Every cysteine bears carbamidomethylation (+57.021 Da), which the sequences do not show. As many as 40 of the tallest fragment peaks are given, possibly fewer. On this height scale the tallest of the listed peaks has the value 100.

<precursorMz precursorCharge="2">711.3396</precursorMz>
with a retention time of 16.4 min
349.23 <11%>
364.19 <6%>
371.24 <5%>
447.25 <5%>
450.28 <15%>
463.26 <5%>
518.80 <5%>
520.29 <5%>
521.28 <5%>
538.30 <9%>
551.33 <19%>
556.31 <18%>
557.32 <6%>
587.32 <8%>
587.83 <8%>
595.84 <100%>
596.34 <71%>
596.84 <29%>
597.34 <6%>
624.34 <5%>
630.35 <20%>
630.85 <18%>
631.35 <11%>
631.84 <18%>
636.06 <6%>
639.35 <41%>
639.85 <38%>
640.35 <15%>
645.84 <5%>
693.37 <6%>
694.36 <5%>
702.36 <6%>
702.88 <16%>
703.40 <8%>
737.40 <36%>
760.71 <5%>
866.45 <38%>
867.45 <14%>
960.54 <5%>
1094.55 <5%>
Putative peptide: GSSPNLEWTTAMK
Reliability: firm
Modified residues: none | Calculated monoisotopic mass: 1420.6657 Da | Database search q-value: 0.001 | Order taken from the database: G1-S2, P4-L6, A11-K13
Assigned peaks: y10^2 = 595.84, y11^2 = 639.35, y7 = 866.45, y6 = 737.40, y11-H2O^2 = 630.35, y5 = 551.33, b6 = 556.31, y4 = 450.28, y7+i = 867.45, y3 = 349.23, b6-H2O = 538.30, precursor-H2O^2 = 702.36, b6+i = 557.32

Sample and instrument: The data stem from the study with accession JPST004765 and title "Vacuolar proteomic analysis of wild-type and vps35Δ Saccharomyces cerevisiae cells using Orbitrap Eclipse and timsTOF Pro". This sample is of Saccharomyces cerevisiae origin. Conditions of this sample: strain: BY4741; material: isolated vacuoles; genotype: vps35 deletion; time: stationary phase. Enzyme used for proteolysis: trypsin. Fragment m/z values are accurate only to about 0.5.